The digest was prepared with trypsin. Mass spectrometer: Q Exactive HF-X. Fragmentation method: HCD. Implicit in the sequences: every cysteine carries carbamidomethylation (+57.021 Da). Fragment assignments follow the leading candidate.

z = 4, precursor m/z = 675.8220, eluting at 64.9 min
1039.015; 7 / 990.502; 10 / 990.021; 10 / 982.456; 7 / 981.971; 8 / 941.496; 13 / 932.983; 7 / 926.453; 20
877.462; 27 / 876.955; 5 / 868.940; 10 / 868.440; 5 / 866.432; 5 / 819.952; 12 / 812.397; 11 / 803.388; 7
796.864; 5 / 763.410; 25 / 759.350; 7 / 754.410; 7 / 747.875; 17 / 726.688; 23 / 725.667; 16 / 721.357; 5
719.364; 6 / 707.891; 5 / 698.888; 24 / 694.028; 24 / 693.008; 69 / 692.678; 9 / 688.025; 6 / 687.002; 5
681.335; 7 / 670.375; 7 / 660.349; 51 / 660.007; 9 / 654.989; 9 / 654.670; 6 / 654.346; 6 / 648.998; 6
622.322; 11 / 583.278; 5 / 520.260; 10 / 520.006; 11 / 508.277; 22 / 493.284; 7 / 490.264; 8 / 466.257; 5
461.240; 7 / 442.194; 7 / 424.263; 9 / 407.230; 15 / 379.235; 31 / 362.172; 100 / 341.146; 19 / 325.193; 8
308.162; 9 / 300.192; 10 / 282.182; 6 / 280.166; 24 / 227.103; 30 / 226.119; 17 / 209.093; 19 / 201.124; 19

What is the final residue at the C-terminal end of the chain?
Arginine, R.

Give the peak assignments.
y3 +GSR[Label:13C(6)] 325.193; y4 +V 424.263; y14^2+ 796.864; y19^3+ 725.667; y20^3+ +T 759.350; b2 +EP 227.103; b8 866.432; y5-98 493.284; y6-98 622.322; y13-98^2+ 719.364; y14-98^2+ 747.875; y15-98^2+ 812.397; y16-98^2+ 868.940; y17-98^2+ 926.453; y19-98^2+ 1039.015; b2-18 209.093; b3-18 308.162; b4-18 407.230; b5-18 508.277; int. VVT-18 282.182; int. VVT 300.192; int. PQD 341.146; int. TPQD 442.194

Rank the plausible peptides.
EPVVTPQDLEGPGR[Label:13C(6)]AES[Phospho]K[Label:2H(4)]ES[Phospho]VGSR[Label:13C(6)]
Chance of being right: 98%

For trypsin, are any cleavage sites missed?
Zero.

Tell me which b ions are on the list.
b2 and b8.